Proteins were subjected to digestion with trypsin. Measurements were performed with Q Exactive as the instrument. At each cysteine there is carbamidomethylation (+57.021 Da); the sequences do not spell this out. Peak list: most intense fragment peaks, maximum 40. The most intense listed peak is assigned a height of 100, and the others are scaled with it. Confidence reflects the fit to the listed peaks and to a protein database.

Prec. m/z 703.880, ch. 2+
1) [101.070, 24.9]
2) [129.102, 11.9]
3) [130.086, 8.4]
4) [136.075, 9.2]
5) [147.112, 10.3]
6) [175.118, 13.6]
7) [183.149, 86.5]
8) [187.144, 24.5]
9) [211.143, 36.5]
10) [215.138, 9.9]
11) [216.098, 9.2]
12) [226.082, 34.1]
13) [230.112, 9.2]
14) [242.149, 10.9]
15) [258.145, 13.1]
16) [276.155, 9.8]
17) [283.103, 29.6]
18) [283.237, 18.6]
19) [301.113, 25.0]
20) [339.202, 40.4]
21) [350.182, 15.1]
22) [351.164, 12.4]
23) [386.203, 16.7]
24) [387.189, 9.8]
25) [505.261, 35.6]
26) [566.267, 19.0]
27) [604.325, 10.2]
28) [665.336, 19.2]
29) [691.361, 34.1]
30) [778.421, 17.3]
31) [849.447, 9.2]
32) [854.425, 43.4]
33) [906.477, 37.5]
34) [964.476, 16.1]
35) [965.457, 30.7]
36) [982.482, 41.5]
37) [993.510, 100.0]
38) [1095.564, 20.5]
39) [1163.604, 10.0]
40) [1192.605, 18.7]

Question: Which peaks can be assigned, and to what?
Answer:
147.11 → y1 +K
276.16 → y2 +E
505.26 → y4 +TQ
604.33 → y5 +V
691.36 → y6 +S
854.43 → y7 +Y
982.48 → y8 +Q
1095.56 → y9 +L
215.14 → b2 +LT
129.10 → y1-18
130.09 → y1-17
258.15 → y2-18
386.20 → y3-18
387.19 → y3-17
964.48 → y8-18
965.46 → y8-17
187.14 → a2
339.20 → int. PLQ
101.07 → Imm-Q
136.08 → Imm-Y

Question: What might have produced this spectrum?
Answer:
  LTPLQYSVTQEK [99%]
Likely co-fragmented peptide: ENGISGALVNYNR/2 at m/z 703.85, with y1 175.12, b3 301.11, y4 566.27, y5 665.34, y6 778.42, y8 906.48, y9 993.51